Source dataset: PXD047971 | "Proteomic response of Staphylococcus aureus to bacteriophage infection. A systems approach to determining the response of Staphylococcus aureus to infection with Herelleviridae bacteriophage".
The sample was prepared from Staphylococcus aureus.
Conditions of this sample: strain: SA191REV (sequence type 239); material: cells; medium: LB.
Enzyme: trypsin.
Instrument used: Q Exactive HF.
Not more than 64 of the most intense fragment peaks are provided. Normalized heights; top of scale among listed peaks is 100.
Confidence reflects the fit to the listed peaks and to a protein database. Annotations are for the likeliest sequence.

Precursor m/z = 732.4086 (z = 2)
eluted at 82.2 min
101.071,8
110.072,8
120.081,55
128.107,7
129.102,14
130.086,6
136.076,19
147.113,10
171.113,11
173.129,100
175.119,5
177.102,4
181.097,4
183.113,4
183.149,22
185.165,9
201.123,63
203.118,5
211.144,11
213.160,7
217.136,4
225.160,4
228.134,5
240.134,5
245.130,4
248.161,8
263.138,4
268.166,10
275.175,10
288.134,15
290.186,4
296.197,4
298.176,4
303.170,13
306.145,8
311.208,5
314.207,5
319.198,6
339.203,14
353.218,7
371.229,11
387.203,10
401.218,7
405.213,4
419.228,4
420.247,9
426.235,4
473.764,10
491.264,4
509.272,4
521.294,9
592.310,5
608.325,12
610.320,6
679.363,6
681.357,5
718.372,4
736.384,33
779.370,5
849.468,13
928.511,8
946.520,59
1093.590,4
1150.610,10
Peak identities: 147.113 = y1+ | 248.161 = y2+ | 319.198 = y3+ | 420.247 = y4+ | 521.294 = y5+ | 608.325 = y6+ | 679.363 = y7+ | 736.384 = y8+ | 849.468 = y9+ | 946.520 = y10+ | 473.764 = y10++ | 1093.590 = y11+ | 1150.610 = y12+ | 201.123 = b2+ | 314.207 = b3+ | 371.229 = b4+ | 129.102 = y1-H2O+ | 130.086 = y1-NH3+ | 718.372 = y8-H2O+ | 928.511 = y10-H2O+ | 183.113 = b2-H2O+ | 296.197 = b3-H2O+ | 353.218 = b4-H2O+ | 173.129 = a2+ | 171.113 = internal-IG | 183.149 = internal-PL-CO | 185.165 = internal-VI-CO | 211.144 = internal-PL | 213.160 = internal-VI | 217.136 = internal-FP-CO | 245.130 = internal-FP | 268.166 = internal-PLG | 339.203 = internal-PLGA | 426.235 = internal-PLGAS | 120.081 = immonium F
Best hit: TVIGFPLGASTTATK - 0.99
Modifications: none | Calculated monoisotopic mass: 1462.8031 Da | Cleavages seen: 13 of 14 | Measured neutral mass: 1462.803 Da | Termini: one end was not made by the enzyme